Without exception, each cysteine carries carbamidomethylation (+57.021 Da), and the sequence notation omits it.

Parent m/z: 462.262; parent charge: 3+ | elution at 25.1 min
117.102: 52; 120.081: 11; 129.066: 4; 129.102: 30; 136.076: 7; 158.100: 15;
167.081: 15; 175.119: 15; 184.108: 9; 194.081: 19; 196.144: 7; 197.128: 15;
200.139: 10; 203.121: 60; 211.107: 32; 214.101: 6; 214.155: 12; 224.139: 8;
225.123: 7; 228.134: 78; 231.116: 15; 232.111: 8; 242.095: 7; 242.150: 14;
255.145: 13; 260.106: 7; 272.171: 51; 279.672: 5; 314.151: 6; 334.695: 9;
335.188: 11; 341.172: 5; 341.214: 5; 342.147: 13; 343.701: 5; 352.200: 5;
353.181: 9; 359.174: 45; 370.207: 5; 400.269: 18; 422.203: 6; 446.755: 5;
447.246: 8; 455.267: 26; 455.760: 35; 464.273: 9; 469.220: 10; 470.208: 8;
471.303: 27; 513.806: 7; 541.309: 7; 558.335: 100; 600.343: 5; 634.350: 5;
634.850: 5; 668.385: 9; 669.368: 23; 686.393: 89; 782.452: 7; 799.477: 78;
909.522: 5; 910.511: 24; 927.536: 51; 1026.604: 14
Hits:
#1 VQMVQLQSAKPR, probability 99%
PTMs: none | Chemical formula: C59H105N19O17S | Theoretical neutral mass: 1383.7657 Da | Bond coverage: 10 of 11 | Neutral mass: 1383.764 Da | Order taken from the database: V1-Q2
Fragment assignments:
558.335 y5+
686.393 y6+
799.477 y7+
228.134 b2+
203.121 MV-CO internal
927.536 y8+
272.171 y2+
359.174 b3+
455.760 y8-NH3++
211.107 b2-NH3+
471.303 y4+
455.267 y8-H2O++
910.511 y8-NH3+
669.368 y6-NH3+
400.269 y3+
231.116 MV internal
175.119 y1+
1026.604 y9+
242.150 QL internal
342.147 b3-NH3+
255.145 y2-NH3+
214.155 QL-CO internal
335.188 y6-NH3++
200.139 a2+
668.385 y6-H2O+
464.273 y8++
334.695 y6-H2O++
232.111 QM-CO internal
782.452 y7-NH3+
260.106 QM internal
541.309 y5-NH3+
513.806 y9++
634.850 y11-H2O++ iso1
279.672 y5++
634.350 y11-H2O++
909.522 y8-H2O+
370.207 QLQ internal
343.701 y6++

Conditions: Fragmentation mode: HCD. Origin: chemical peptide synthesis.